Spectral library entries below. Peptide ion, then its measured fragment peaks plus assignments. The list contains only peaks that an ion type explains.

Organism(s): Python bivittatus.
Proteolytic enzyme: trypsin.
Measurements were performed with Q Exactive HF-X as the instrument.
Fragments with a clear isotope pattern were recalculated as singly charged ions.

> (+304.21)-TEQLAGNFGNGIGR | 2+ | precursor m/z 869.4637
112.087=1 "imm R-17"
158.092=1 "y(1)-17"
175.119=5 "y(1)"
215.114=1 "y(2)-17"
232.140=2 "y(2)"
305.214=4 "whole tag"
378.267=1 "a(1)"
402.246=2 "y(4)"
406.262=6 "b(1)"
499.262=2 "y(5)-17"
507.310=1 "a(2)"
516.290=2 "y(5)"
535.305=5 "b(2)"
573.311=3 "y(6)"
635.369=1 "a(3)"
663.364=8 "b(3)"
720.379=3 "y(7)"
748.452=2 "a(4)"
776.448=6 "b(4)"
817.396=1 "y(8)-17"
834.424=1 "y(8)"
847.489=5 "b(5)"
860.459=2 "prec-18^2"
891.444=6 "y(9)"
904.506=2 "b(6)"
962.480=9 "y(10)"
1018.548=3 "b(7)"
1075.564=5 "y(11)"
1165.619=3 "b(8)"
1186.595=2 "y(12)-17"
1203.623=6 "y(12)"
1314.646=1 "y(13)-18"
1332.666=6 "y(13)"
1393.702=3 "b(11)"
1737.920=100 "prec"
ID confidence: secure

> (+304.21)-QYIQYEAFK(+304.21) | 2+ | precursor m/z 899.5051
120.081=4 "imm F"
136.076=5 "imm Y"
242.150=2 "int. IQ"
292.129=2 "int. QY"
305.214=27 "whole tag"
364.150=2 "int. YEA"
405.214=3 "int. YIQ"
405.278=12 "a(1)"
421.172=2 "int. QYE"
433.273=55 "b(1)"
451.320=54 "y(1)"
534.258=1 "int. IQYE"
568.342=13 "a(2)"
596.337=50 "b(2)"
598.389=26 "y(2)"
669.426=32 "y(3)"
681.426=14 "a(3)"
709.421=42 "b(3)"
780.457=3 "y(4)-18"
798.468=21 "y(4)"
809.486=5 "a(4)"
837.478=39 "b(4)"
890.500=2 "prec-18^2"
961.532=24 "y(5)"
972.546=6 "a(5)"
1000.543=18 "b(5)"
1071.581=4 "y(6)-18"
1072.564=9 "y(6)-17"
1089.590=21 "y(6)"
1101.588=5 "a(6)"
1112.558=2 "b(6)-17"
1129.585=35 "b(6)"
1183.594=1 "b(7)-17"
1200.623=24 "b(7)"
1202.674=12 "y(7)"
1319.695=2 "a(8)"
1347.691=11 "b(8)"
1365.737=14 "y(8)"
1798.002=100 "prec"
ID confidence: secure

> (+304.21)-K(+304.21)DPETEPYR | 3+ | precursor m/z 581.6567
112.087=1 "imm R-17"
136.076=1 "imm Y"
158.092=2 "y(1)-17"
175.119=13 "y(1)"
227.102=1 "int. PE"
233.129=3 "int. PY-28"
261.123=2 "int. PY"
305.214=2 "whole tag"
321.156=3 "y(2)-17"
328.150=1 "int. PET"
417.225=1 "y(3)-18"
418.209=10 "y(3)-17"
435.235=21 "y(3)"
457.194=1 "int. PETE"
564.278=2 "y(4)"
665.325=9 "y(5)"
737.516=3 "b(1)"
852.543=41 "b(2)"
873.409=1 "y(7)-18"
874.394=3 "y(7)-17"
891.421=100 "y(7)"
1006.445=2 "y(8)"
1078.638=4 "b(4)"
1179.688=3 "b(5)"
1280.733=2 "a(6)"
1290.716=1 "b(6)-18"
1308.729=9 "b(6)"
1742.956=35 "prec"
ID confidence: secure

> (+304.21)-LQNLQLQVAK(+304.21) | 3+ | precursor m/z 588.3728
200.139=6 "int. NL-28"
214.155=3 "int. LQ-28"
228.134=3 "int. NL"
242.150=13 "int. LQ"
305.215=9 "whole tag"
356.193=2 "int. QNL"
370.209=2 "int. QLQ"
390.304=5 "a(1)"
418.299=28 "b(1)"
451.320=33 "y(1)"
518.362=2 "a(2)"
522.357=67 "y(2)"
546.357=37 "b(2)"
621.426=33 "y(3)"
632.406=4 "a(3)"
643.373=2 "b(3)-17"
660.400=100 "b(3)"
731.473=5 "y(4)-18"
732.457=9 "y(4)-17"
745.489=7 "a(4)"
749.484=11 "y(4)"
773.484=32 "b(4)"
862.569=3 "y(5)"
873.548=4 "a(5)"
901.543=17 "b(5)"
902.546=18 "b(5) M+1"
1142.684=2 "b(7)"
ID confidence: secure

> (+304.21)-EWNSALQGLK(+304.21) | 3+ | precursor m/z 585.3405
157.133=5 "int. AL-28"
158.092=2 "int. QG-28"
159.092=7 "imm W"
184.072=8 "int. NS-18"
185.128=2 "int. AL"
186.087=7 "int. QG"
202.082=2 "int. NS"
242.150=10 "int. LQ"
282.706=2 "y(2)^2"
299.171=7 "int. LQG"
301.129=4 "int. WN"
305.214=12 "whole tag"
406.262=3 "a(1)"
434.257=43 "b(1)"
451.320=92 "y(1)"
564.404=25 "y(2)"
592.343=3 "a(2)"
602.325=6 "b(2)-18"
603.417=1 "y(3)-18"
620.337=28 "b(2)"
621.426=73 "y(3)"
706.385=3 "a(3)"
731.473=17 "y(4)-18"
732.457=20 "y(4)-17"
734.379=36 "b(3)"
749.484=17 "y(4)"
793.417=9 "a(4)"
803.401=100 "b(4)-18"
821.411=56 "b(4)"
862.568=5 "y(5)"
864.456=17 "a(5)"
874.438=21 "b(5)-18"
875.428=6 "b(5)-17"
892.448=60 "b(5)"
977.537=3 "a(6)"
1005.533=13 "b(6)"
1190.612=6 "b(8)"
ID confidence: secure